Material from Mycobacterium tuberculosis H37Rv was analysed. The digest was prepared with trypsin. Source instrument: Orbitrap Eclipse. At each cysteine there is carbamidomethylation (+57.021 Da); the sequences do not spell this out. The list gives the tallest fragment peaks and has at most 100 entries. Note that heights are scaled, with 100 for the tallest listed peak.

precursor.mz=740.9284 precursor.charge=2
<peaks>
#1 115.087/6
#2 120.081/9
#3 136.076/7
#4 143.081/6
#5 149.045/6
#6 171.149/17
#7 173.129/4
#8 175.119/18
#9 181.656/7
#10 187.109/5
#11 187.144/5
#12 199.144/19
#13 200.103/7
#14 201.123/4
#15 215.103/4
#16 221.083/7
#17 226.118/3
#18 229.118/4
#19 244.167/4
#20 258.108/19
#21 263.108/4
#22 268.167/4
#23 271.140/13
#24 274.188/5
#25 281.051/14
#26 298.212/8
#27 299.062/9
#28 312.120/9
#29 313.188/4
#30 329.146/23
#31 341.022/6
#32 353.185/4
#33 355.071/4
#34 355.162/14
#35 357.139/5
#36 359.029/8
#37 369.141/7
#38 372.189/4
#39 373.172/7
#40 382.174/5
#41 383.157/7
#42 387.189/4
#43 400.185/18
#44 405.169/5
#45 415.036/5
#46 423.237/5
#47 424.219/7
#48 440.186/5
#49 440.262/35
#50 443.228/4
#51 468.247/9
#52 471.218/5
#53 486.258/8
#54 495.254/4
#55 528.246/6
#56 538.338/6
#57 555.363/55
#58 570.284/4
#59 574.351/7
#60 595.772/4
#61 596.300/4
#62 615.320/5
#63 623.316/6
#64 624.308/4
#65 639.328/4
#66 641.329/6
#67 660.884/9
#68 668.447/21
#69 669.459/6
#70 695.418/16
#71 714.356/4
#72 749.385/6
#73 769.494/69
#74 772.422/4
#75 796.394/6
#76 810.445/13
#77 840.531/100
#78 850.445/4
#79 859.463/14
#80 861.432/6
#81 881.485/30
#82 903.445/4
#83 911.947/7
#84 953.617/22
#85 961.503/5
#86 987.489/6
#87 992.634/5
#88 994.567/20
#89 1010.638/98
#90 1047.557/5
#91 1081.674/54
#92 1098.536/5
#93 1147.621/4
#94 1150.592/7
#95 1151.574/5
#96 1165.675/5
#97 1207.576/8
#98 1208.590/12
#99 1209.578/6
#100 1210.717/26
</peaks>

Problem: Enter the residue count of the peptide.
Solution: 15 residues long.

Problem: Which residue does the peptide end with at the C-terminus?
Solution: Arginine, i.e. R.

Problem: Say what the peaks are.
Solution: y_1+ 175.119 | y_2+ 274.188 | y_5+ 555.363 | y_6+ 668.447 | y_7+ 769.494 | y_8+ 840.531 | y_9+ 953.617 | y_10+ 1010.638 | y_11+ 1081.674 | y_12+ 1210.717 | b_2+ 143.081 | b_3+ 271.140 | b_4+ 400.185 | b_5+ 471.218 | b_6+ 528.246 | b_7+ 641.329 | y_5-NH3+ 538.338 | y_10-H2O+ 992.634 | y_13-H2O++ 660.884 | b_4-H2O+ 382.174 | b_4-NH3+ 383.157 | b_7-H2O+ 623.316 | a_2+ 115.087 | a_4+ 372.189 | a_5+ 443.228 | int(AQ) 200.103 | int(QE) 258.108 | int(AGLA) 313.188 | int(AQE) 329.146

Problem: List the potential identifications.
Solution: AAQEAGLATIPAIVR
Confidence: 0.99
Likely also present: DVTGLIADGVVPPAR/2 at m/z 740.41, with b_2+ 215.103 | b_4+ 373.172 | y_4+ 440.262 | b_5+ 486.258 | y_7+ 695.418 | y_8+ 810.445 | y_9+ 881.485 | y_10+ 994.567